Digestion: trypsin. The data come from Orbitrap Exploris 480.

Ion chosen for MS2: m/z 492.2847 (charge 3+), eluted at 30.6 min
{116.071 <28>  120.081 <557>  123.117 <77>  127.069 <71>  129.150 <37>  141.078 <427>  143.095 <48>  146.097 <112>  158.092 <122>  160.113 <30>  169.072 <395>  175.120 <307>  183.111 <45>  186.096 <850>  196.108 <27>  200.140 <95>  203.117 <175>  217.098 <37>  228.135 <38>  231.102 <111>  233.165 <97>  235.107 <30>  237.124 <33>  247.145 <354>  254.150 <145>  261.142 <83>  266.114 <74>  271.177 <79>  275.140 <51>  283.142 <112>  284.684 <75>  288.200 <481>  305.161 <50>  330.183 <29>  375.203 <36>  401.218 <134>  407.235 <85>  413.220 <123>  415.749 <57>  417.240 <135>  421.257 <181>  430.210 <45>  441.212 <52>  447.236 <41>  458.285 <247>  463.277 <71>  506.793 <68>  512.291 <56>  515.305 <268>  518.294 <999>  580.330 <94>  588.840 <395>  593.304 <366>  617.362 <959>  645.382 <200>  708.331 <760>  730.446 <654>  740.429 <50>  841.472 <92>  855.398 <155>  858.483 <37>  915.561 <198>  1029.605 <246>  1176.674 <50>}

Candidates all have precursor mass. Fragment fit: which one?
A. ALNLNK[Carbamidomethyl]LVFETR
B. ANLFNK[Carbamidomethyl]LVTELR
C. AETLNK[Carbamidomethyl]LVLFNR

B, ANLFNK[Carbamidomethyl]LVTELR. b and y ions matched in the spectrum: 3 for A, 13 for B and 1 for C.

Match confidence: high, 90%
Ions assigned: F immonium = 120.081, a2 = 158.092, y1 = 175.120, NL-CO internal = 200.140, NL internal = 228.135, a3 = 271.177, y2 = 288.200, NLF internal = 375.203, FNK[Carbamidomethyl] internal = 447.236, y7 2+ = 458.285, y8-NH3 2+ = 506.793, y8 2+ = 515.305, y4 = 518.294, y9-NH3 2+ = 580.330, y9 2+ = 588.840, y5 = 617.362, y10 2+ = 645.382, y6 = 730.446, b7 = 858.483, y7 = 915.561, y8 = 1029.605, y9 = 1176.674